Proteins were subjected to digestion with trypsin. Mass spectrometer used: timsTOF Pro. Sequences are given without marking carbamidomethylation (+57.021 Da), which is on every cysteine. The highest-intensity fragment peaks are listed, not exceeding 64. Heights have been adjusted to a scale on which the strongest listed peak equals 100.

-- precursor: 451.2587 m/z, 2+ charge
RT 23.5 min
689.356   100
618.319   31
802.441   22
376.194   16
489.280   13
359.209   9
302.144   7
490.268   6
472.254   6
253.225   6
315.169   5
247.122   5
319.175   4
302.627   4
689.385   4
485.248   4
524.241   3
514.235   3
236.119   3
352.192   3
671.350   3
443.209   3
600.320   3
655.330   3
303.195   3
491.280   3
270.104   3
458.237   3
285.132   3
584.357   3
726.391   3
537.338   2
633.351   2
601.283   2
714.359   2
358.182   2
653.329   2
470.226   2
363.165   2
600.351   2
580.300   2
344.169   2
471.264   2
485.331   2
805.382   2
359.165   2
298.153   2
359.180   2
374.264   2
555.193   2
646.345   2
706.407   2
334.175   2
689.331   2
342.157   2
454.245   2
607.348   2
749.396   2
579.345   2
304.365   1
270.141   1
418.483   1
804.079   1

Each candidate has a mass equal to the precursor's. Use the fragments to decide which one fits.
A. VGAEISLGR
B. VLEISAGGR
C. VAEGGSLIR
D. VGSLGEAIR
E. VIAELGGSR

(E)
Matches (b and y ions) = 1 for A, 2 for B, 1 for C, 1 for D and 6 for E.

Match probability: 0.99
Peak identities: 302.144 [y3-NH3] | 315.169 [int. LGGS] | 319.175 [y3] | 358.182 [y4-H2O] | 359.165 [y4-NH3] | 376.194 [y4] | 471.264 [y5-H2O] | 472.254 [y5-NH3] | 489.280 [y5] | 618.319 [y6] | 671.350 [y7-H2O] | 689.356 [y7] | 802.441 [y8]